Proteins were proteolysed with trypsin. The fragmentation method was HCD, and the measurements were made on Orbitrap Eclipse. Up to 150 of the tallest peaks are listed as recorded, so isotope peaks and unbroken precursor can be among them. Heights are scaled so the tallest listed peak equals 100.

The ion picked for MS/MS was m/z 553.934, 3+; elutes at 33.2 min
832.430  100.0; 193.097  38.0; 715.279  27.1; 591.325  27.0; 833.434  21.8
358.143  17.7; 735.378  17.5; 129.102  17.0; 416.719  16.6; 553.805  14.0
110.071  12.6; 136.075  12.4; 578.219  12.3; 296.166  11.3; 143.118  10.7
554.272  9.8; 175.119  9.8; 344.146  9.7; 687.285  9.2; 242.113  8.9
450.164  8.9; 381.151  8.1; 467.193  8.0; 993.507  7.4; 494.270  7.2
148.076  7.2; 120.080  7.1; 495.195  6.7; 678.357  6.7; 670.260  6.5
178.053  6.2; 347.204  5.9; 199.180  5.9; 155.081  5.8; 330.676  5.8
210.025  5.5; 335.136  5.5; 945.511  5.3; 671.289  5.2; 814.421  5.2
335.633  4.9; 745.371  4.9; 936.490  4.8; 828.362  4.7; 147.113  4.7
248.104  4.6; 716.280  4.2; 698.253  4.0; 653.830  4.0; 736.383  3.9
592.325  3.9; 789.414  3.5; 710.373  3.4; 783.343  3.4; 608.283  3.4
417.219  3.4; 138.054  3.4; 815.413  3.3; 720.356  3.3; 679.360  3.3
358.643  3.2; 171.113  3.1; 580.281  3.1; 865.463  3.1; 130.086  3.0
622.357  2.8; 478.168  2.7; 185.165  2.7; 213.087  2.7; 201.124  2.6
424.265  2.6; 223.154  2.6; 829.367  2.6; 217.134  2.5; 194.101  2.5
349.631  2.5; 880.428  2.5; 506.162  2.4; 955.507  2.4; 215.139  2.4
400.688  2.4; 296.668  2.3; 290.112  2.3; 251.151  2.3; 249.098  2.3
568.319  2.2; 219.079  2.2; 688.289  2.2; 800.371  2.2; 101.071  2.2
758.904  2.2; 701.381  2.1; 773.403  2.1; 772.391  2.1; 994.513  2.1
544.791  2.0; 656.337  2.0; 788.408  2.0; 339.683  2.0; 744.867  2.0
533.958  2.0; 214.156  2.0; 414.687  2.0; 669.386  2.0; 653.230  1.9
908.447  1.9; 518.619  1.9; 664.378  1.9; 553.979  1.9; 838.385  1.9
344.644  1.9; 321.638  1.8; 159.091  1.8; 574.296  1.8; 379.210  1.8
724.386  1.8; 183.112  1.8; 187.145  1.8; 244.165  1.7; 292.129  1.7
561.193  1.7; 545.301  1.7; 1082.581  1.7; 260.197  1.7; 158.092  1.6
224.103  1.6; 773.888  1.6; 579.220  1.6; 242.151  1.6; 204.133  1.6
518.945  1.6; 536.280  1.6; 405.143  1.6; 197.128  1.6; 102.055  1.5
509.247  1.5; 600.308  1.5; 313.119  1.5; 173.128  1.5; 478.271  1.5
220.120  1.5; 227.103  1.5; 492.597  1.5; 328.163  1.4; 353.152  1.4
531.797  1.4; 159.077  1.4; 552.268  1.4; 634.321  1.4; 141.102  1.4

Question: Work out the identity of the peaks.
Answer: 175.119 y1 +R, 347.204 y3 +TA, 494.270 y4 +F, 591.325 y5 +P, 296.166 y5²⁺, 678.357 y6 +S, 339.683 y6²⁺, 735.378 y7 +G, 832.430 y8 +P, 416.719 y8²⁺, 945.511 y9 +I, 1082.581 y10 +H, 720.356 y13²⁺ +NDQ, 335.136 b2 +[+57.0215]-YN, 450.164 b3 +D, 578.219 b4 +Q, 715.279 b5 +H, 358.143 b5²⁺, 828.362 b6 +I, 414.687 b6²⁺, 158.092 y1-NH3, 574.296 y5-NH3, 330.676 y6-H2O²⁺, 814.421 y8-H2O, 561.193 b4-NH3, 698.253 b5-NH3, 349.631 b5-NH3²⁺, 193.097 a1, 687.285 a5, 800.371 a6, 155.081 internal-PG, 223.154 internal-HI-CO, 224.103 internal-PGS-H2O, 242.113 internal-PGS, 251.151 internal-HI, 379.210 internal-QHI, 381.151 internal-DQH, 495.195 internal-NDQH, 101.071 imm Q, 110.071 imm H, 120.080 imm F, 136.075 imm Y, 194.101 a1+i, 296.668 y5²⁺+i, 358.643 b5²⁺+i, 417.219 y8²⁺+i, 579.220 b4+i, 592.325 y5+i, 679.360 y6+i, 688.289 a5+i, 716.280 b5+i, 736.383 y7+i, 829.367 b6+i, 833.434 y8+i

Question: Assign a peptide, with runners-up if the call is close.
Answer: [+57.0215]-YNDQHIPGSPFTAR (0.90)

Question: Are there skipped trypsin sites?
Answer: No, none.

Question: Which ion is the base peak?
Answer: At m/z 832.430 the ion is y8, which denotes the last 8 residues (PGSPFTAR), charge 1+.

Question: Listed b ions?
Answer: b2, b3, b4, b5 and b6.

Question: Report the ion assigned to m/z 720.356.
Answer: Peak at m/z 720.356, assigned y13²⁺: the last 13 residues (NDQHIPGSPFTAR), charge 2+.